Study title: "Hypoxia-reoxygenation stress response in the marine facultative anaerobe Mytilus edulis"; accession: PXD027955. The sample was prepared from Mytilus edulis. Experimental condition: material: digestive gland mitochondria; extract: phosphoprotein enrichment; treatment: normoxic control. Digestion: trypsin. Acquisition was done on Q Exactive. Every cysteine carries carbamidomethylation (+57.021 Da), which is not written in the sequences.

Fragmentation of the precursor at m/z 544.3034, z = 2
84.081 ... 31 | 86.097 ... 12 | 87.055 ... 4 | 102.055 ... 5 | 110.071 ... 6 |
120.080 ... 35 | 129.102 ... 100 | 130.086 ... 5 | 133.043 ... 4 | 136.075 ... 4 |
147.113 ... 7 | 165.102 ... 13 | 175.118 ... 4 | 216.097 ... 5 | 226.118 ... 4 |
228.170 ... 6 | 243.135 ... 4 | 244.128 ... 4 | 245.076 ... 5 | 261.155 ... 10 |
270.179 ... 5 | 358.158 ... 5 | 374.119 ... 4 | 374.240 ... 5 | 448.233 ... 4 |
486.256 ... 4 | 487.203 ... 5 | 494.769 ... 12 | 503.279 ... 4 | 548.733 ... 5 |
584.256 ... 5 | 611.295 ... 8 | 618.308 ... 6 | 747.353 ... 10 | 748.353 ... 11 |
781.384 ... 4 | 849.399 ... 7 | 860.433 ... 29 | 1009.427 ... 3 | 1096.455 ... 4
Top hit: VKLEDELNK, probability 0.99
Monoisotopic mass: 1086.5921 Da
Mass error: +0.1 ppm
Matched intensity: 66%
Cleavages seen: 8 of 8
Protein: YWHAB_Q_Z (MEDL_42393, A0A8S3TGS3)
Protein positions: 92-100
Protein's organism: Mytilus edulis
Stretches of unproven order: none
Assigned peaks: {"129.10": "y1-18", "84.08": "immonium K-17", "860.43": "y7", "494.77": "y8^2", "86.10": "immonium L/I", "747.35": "y6", "261.16": "y2", "147.11": "y1", "618.31": "y5", "228.17": "b2", "487.20": "internal LEDE", "374.24": "y3", "358.16": "internal LED", "130.09": "y1-17", "102.06": "immonium E", "486.26": "y4-17", "87.06": "immonium N", "374.12": "internal EDE", "503.28": "y4", "244.13": "y2-17"}